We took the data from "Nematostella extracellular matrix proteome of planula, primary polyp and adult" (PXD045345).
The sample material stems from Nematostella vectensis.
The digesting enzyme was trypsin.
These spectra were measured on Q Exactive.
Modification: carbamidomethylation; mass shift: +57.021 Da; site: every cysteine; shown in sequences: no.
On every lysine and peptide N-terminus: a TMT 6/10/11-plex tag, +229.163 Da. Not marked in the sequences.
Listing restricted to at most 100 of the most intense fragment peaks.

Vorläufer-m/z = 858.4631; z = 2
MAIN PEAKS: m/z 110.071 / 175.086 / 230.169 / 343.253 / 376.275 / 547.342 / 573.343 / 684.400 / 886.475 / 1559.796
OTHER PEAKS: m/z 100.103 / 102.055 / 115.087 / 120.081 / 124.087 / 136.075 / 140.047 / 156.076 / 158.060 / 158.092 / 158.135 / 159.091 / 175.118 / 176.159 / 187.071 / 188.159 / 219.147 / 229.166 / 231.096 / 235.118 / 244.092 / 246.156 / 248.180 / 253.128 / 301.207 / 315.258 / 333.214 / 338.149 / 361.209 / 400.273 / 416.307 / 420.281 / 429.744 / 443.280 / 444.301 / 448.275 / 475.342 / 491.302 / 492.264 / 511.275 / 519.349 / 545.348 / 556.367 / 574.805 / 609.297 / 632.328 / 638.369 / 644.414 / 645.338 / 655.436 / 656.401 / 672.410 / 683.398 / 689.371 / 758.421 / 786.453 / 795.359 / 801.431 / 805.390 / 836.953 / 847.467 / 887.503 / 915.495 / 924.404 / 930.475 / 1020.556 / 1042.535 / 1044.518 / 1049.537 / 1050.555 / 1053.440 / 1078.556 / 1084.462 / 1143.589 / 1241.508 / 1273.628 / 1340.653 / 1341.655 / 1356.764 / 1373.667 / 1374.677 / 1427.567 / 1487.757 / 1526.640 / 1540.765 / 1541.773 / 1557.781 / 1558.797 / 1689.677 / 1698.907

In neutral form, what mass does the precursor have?
In daltons, 1714.912, from (m/z − 1.00728) × 2.

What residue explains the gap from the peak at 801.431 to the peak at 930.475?
The gap amounts to 129.044; the matching residue is glutamate (E) at residue mass 129.043.

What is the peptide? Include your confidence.
LTEVNEYFDK, probability 99%

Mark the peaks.
y1 at 376.275, y2 at 491.302, y3 at 638.369, y4 at 801.431, y5 at 930.475, y6 at 1044.518, y7 at 1143.589, y9 at 1373.667, b1 at 343.253, b2 at 444.301, b3 at 573.343, b4 at 672.410, b5 at 786.453, b6 at 915.495, b7 at 1078.556, b9 at 1340.653, a1 at 315.258, a2 at 416.307, a3 at 545.348, a4 at 644.414, a6 at 887.503, immonium E at 102.055, immonium F at 120.081, immonium Y at 136.075, cleaved tag at 230.169

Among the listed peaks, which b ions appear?
b1, b2, b3, b4, b5, b6, b7 and b9.